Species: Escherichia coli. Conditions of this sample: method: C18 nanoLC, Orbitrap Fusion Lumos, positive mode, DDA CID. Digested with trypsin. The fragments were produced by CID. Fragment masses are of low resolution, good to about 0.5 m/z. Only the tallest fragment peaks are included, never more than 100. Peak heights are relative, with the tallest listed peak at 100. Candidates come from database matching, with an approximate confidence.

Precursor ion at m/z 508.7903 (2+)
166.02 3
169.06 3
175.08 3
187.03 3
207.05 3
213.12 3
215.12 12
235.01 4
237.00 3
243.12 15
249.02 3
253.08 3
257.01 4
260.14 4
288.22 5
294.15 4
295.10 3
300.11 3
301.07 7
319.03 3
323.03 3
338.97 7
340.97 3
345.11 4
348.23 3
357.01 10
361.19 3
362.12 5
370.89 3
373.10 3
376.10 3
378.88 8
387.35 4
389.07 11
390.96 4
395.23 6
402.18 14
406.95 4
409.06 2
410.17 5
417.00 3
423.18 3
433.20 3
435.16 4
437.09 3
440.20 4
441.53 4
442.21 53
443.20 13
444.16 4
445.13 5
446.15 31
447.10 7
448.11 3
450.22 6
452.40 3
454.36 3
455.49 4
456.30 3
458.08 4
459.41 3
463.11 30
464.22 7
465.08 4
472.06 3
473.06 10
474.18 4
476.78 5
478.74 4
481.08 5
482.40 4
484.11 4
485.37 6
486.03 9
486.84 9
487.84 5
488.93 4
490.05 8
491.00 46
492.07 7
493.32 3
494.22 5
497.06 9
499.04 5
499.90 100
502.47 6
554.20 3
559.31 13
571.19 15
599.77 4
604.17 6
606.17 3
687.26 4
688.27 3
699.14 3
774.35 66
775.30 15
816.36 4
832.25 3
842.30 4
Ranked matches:
- LESQIGTLR [99%]
Formula: C43H77N13O15
Calculated monoisotopic mass: 1015.5662 Da
Mass error: -0.2 ppm
Matched intensity: 38%
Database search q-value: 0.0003
Protein: Uncharacterized lipoprotein YajI (yajI, P46122)
Residues: 76-84
Species: Escherichia coli
Annotated peaks: 499.90 -> precursor-H2O++, 774.35 -> y7+, 446.15 -> y4+, 775.30 -> y7+ 13C, 243.12 -> b2+, 571.19 -> b5+, 559.31 -> y5+, 215.12 -> a2+, 389.07 -> y3+, 378.88 -> y7-H2O++, 447.10 -> y4+ 13C, 458.08 -> b4+, 842.30 -> b8+, 554.20 -> b5-NH3+, 175.08 -> y1+